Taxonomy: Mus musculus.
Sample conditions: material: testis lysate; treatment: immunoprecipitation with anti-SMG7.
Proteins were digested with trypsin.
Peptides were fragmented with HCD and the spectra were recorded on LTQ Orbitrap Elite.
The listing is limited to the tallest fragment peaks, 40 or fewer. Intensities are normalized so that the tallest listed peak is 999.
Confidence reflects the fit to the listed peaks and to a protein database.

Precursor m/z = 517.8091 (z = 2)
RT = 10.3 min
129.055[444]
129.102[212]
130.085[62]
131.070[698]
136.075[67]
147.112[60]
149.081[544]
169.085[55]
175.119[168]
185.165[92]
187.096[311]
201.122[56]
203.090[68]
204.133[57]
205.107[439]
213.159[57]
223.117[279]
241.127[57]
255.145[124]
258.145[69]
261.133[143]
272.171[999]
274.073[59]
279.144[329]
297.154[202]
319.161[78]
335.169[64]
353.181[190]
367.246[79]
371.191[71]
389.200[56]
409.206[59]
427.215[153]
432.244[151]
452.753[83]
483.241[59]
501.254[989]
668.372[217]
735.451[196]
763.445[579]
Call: IPRPAVEPR (90%)
Mods: none; Molecular formula: C46H79N15O12; Monoisotopic mass: 1033.6033 Da; Share of listed intensity explained: 28%; Cleavages seen: 3 of 8; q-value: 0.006; Protein: RIKEN cDNA 4930407I10 gene (4930407I10Rik, D3Z5T8); Organism: Mus musculus
Ion assignments: 175.12 [y1] | 255.15 [y2-NH3] | 272.17 [y2] | 367.25 [b3] | 452.75 [y8-NH3²⁺] | 668.37 [y6] | 735.45 [a7] | 763.45 [b7]